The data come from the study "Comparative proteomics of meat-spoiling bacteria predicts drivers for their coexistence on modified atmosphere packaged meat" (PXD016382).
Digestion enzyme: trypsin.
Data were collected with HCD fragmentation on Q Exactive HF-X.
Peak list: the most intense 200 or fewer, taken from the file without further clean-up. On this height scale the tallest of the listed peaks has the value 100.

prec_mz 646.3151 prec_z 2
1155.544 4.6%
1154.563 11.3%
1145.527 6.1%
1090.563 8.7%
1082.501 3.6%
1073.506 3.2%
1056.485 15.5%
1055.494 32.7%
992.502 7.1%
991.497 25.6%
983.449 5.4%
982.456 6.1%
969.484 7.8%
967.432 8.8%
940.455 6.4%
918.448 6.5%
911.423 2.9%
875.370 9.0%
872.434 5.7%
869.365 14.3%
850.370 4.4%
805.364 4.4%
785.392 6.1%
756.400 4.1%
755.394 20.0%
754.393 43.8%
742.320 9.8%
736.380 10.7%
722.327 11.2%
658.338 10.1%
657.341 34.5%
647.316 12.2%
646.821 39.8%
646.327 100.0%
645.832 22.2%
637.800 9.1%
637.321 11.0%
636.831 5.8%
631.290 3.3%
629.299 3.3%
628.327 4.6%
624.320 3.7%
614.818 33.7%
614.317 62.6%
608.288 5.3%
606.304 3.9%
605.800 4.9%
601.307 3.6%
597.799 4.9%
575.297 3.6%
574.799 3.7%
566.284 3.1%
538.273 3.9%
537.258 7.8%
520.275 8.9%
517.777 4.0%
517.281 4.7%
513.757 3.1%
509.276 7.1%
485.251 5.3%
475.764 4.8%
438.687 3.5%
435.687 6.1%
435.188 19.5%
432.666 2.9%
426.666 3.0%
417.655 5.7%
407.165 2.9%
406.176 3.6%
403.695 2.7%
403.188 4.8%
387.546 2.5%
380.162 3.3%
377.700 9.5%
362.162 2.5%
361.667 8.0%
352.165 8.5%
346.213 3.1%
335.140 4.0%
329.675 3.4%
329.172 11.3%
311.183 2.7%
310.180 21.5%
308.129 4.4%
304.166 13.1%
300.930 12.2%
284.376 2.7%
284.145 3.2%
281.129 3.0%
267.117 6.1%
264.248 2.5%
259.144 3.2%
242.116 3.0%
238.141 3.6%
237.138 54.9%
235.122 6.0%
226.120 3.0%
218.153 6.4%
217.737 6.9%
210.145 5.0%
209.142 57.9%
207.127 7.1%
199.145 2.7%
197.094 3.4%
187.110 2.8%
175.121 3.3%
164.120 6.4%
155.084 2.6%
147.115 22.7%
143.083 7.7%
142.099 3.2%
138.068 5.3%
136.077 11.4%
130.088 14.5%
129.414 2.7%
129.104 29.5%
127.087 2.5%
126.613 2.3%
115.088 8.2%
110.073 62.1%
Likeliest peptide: HVDNQQM(+15.99)IYK [near certain]
Error: +10.0 ppm
Explained intensity: 45%
Backbone bonds with an ion: 7 of 9
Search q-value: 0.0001
Peak identities: imm. H (110.073), y1-H2O (129.104), y1-NH3 (130.088), imm. Y (136.077), y1 (147.115), a2 (209.142), a2 M+1 (210.145), b2 (237.138), b2 M+1 (238.141), y2 (310.180), y2 M+1 (311.183), b3 (352.165), b6²⁺ (361.667), b7²⁺ (435.188), b7²⁺ M+1 (435.687), prec-CH4SO²⁺ (614.317), prec-CH4SO²⁺ M+1 (614.818), prec-NH3²⁺ (637.800), b6 (722.327), b7-CH4SO (805.364), b7 (869.365), b8-CH4SO (918.448), y7 (940.455), b8 (982.456), y8-CH4SO (991.497), y8-CH4SO M+1 (992.502), y8 (1055.494), y9-CH4SO (1090.563), b9 (1145.527), y9 (1154.563)